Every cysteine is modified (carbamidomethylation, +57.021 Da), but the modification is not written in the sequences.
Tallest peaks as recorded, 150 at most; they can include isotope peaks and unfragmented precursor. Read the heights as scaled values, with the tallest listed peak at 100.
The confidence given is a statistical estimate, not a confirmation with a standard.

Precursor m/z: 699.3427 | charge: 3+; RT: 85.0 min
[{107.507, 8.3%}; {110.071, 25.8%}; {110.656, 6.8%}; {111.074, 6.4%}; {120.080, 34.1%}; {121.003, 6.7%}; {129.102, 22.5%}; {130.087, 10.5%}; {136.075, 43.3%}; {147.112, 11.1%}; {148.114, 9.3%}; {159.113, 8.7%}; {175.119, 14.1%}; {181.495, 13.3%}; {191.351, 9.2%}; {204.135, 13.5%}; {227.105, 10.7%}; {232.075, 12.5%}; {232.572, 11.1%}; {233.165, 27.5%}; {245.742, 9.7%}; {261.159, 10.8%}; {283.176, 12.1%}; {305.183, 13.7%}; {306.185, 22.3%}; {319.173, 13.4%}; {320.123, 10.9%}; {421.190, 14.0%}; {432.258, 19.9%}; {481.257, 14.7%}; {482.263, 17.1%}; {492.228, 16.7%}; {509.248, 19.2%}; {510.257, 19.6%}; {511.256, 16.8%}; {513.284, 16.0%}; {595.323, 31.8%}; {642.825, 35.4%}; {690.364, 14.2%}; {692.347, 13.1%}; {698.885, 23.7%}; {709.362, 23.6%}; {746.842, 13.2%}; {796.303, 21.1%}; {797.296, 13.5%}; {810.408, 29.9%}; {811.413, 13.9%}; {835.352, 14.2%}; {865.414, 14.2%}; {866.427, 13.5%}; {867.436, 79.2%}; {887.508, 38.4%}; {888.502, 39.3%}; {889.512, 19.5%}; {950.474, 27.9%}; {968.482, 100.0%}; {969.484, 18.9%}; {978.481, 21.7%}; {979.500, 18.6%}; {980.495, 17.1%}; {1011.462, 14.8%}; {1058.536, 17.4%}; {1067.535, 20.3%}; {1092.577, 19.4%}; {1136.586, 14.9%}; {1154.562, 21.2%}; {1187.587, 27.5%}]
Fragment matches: 120.080: Imm-F, 136.075: Imm-Y, 175.119: y1, 232.075: int(CA), 233.165: a2, 261.159: b2, 319.173: y3, 421.190: b3, 432.258: y4, 492.228: b4, 595.323: y5, 692.347: b6, 709.362: y6, 810.408: y7, 811.413: y7 iso1, 867.436: y8, 950.474: y9-H2O, 968.482: y9, 969.484: y9 iso1, 1011.462: b9-H2O, 1067.535: y10, 1136.586: y11-H2O, 1154.562: y11
Possible peptides:
1. IFCALSSYSVTGTNYLSGR: near certain
Chemical formula: C92H142N24O30S
Error: +0.9 ppm
Matched intensity: 46%
Bonds covered: 14 of 18
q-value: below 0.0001
Organism: Toxoplasma gondii
Measured neutral mass: 2095.006 Da
Residues whose order the peaks leave open: I1-F2, L5-S6, S7-Y8, S17-G18

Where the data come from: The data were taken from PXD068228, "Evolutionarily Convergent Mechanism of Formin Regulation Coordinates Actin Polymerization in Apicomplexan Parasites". This one is from Toxoplasma gondii ME49. Proteolytic enzyme: trypsin. Recorded on Orbitrap Eclipse.